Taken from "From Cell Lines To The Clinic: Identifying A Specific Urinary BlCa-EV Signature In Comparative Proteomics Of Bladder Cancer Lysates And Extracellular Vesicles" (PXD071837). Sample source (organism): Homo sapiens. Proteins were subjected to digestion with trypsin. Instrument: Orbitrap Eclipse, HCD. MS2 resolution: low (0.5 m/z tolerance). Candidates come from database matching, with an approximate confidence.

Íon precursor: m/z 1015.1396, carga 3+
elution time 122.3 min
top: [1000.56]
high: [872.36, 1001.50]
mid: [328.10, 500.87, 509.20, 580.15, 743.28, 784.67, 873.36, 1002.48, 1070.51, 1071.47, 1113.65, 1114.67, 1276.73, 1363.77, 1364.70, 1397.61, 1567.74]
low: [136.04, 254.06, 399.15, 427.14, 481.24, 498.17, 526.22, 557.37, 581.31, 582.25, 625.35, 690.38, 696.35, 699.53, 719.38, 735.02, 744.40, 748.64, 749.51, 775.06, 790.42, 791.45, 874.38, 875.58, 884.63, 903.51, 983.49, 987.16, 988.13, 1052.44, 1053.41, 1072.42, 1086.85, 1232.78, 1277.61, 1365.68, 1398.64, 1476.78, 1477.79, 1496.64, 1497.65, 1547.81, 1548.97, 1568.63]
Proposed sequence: C[Pyro-carbamidomethyl]VEHAYEPTPDDVAISYLPLAHMFER
Estimated probability: 70%
Precursor neutral mass: 3042.397 Da
Annotated peaks:
Y immonium: 136.04
a4: 481.24
y8^2+: 500.87
b4: 509.20
y9^2+: 557.37
b5: 580.15
b5 isotope: 581.31
b12-18^2+: 690.38
b12^2+: 699.53
y5: 719.38
b6: 743.28
b6 isotope: 744.40
b14^2+: 784.67
y6: 790.42
y6 isotope: 791.45
b7: 872.36
b7 isotope: 873.36
b16-18^2+: 875.58
b16^2+: 884.63
y7: 903.51
y8-17: 983.49
y8: 1000.56
y8 isotope: 1001.50
b9-18: 1052.44
b9: 1070.51
b9 isotope: 1071.47
y19^2+: 1086.85
y9: 1113.65
y9 isotope: 1114.67
y21^2+: 1232.78
y10: 1276.73
y10 isotope: 1277.61
y11: 1363.77
y11 isotope: 1364.70
b12: 1397.61
b12 isotope: 1398.64
y12: 1476.78
y12 isotope: 1477.79
b13: 1496.64
b13 isotope: 1497.65
y13: 1547.81
y13 isotope: 1548.97
b14: 1567.74
b14 isotope: 1568.63